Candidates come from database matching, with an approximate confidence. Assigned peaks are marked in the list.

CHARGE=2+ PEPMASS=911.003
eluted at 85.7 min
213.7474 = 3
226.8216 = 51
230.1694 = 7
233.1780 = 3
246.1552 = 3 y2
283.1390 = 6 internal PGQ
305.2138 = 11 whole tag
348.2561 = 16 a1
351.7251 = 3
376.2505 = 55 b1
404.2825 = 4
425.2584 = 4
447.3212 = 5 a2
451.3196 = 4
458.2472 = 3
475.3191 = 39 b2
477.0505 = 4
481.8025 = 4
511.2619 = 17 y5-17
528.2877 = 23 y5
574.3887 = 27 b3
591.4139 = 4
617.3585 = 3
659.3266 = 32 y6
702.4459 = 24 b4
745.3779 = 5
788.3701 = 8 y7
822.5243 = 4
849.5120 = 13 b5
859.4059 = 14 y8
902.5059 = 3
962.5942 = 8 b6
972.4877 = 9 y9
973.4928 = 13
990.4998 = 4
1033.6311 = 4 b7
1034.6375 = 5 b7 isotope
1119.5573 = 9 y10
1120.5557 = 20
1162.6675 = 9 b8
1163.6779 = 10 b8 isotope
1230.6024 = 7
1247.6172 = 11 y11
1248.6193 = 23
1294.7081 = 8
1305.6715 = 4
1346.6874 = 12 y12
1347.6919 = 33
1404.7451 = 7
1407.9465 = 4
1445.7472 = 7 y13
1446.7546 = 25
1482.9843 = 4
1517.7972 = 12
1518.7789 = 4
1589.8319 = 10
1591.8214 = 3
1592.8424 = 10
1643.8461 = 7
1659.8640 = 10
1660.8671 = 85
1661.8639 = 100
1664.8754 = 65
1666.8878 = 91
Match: (tmtpro)-AVVQFLAEMPGQAR 0.99
Modified residues: a TMTpro tag on the N-terminus
Explained intensity: 36%
Bonds covered: 10 of 13
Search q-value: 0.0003
Protein: Uncharacterized protein (Bd3119, Q6MIN4)
Location: 398-411
Residues whose order the peaks leave open: P10-Q12, A13-R14

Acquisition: Taxon: Bdellovibrio bacteriovorus HD100. Digestion of the proteins employed trypsin. Mass spectrometer used: Orbitrap Fusion Lumos.